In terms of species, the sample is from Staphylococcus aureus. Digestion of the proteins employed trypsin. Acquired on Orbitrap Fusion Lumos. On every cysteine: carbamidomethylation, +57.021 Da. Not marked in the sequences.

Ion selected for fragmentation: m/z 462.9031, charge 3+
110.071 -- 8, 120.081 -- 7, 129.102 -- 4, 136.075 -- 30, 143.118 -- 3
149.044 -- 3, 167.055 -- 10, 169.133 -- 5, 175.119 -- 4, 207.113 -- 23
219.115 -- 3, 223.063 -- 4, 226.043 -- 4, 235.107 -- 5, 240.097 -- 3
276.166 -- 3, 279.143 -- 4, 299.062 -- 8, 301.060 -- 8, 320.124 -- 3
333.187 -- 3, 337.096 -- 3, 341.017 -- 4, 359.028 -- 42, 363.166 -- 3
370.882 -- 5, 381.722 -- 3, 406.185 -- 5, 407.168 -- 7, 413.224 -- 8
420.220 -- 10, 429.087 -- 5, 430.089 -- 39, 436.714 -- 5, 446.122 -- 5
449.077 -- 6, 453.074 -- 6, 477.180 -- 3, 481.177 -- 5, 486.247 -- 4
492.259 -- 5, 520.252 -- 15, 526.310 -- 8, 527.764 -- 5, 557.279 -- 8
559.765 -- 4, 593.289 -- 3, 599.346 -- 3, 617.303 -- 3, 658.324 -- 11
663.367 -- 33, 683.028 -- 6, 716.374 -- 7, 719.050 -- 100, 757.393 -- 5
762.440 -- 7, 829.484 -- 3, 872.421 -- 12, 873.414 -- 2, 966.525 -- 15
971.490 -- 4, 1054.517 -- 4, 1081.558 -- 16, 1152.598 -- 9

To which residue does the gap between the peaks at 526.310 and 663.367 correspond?
A gap of 137.057 fits histidine (H), residue mass 137.059.

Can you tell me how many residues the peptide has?
The peptide has 12 residues.

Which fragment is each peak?
y1 +R at 175.119 | y2 +T at 276.166 | y3 +H at 413.224 | y4 +L at 526.310 | y5 +H at 663.367 | y6 +V at 762.440 | y6²⁺ at 381.722 | y8 +GF at 966.525 | y9 +N(+0.98) at 1081.558 | y10 +A at 1152.598 | y11²⁺ +Y at 658.324 | b2 +AY at 235.107 | internal-N(+0.98)GF at 320.124 | imm H at 110.071 | imm F at 120.081 | imm Y at 136.075

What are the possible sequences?
AYAN(+0.98)GFVHLHTR
How sure: firm

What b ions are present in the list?
b2.

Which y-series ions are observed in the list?
y1, y2, y3, y4, y5, y6, y8, y9, y10 and y11.

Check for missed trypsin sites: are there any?
Zero.